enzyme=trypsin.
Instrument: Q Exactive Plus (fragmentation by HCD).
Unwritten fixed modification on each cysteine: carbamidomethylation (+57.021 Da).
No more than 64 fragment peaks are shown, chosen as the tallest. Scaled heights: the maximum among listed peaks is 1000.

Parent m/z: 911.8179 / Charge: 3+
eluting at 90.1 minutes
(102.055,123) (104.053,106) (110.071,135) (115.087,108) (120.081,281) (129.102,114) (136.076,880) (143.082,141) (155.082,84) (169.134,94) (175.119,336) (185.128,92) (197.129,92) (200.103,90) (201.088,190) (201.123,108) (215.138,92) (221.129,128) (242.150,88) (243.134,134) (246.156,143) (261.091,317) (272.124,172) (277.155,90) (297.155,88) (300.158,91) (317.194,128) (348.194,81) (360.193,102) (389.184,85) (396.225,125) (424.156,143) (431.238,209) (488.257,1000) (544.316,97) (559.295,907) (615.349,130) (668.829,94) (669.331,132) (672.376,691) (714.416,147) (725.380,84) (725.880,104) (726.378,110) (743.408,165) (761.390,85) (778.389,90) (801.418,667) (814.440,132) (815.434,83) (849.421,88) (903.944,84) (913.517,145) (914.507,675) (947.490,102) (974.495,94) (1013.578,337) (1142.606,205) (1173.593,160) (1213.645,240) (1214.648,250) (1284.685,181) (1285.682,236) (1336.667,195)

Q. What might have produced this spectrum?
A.
1. AGAPVYLAAVMEYLAAEVLELAGNAAR (prob. 0.99)

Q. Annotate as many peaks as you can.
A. 488.257 (y5) | 559.295 (b6) | 136.076 (imm(Y)) | 672.376 (b7) | 914.507 (y9) | 801.418 (y8) | 1013.578 (y10) | 175.119 (y1) | 261.091 (int. ME) | 1214.648 (y12 iso1) | 1213.645 (y12) | 1285.682 (y13 iso1) | 431.238 (y4) | 1142.606 (y11) | 1336.667 (b13) | 201.088 (int. AE) | 1284.685 (y13) | 272.124 (int. AAE) | 743.408 (b8) | 1173.593 (b12) | 913.517 (b10) | 424.156 (int. MEY) | 246.156 (y2) | 143.082 (int. AA) | 243.134 (int. LE) | 814.440 (b9) | 615.349 (int. PVYLAA) | 317.194 (y3) | 396.225 (b5) | 102.055 (imm(E)) | 115.087 (int. AA-CO) | 104.053 (imm(M)) | 360.193 (int. PVY) | 544.316 (int. PVYLA) | 169.134 (int. PV-CO) | 197.129 (int. PV) | 215.138 (int. LE-CO) | 185.128 (int. LA) | 300.158 (int. AEV) | 277.155 (int. YL) | 200.103 (b3) | 242.150 (int. AAV) | 297.155 (b4) | 348.194 (int. YLA)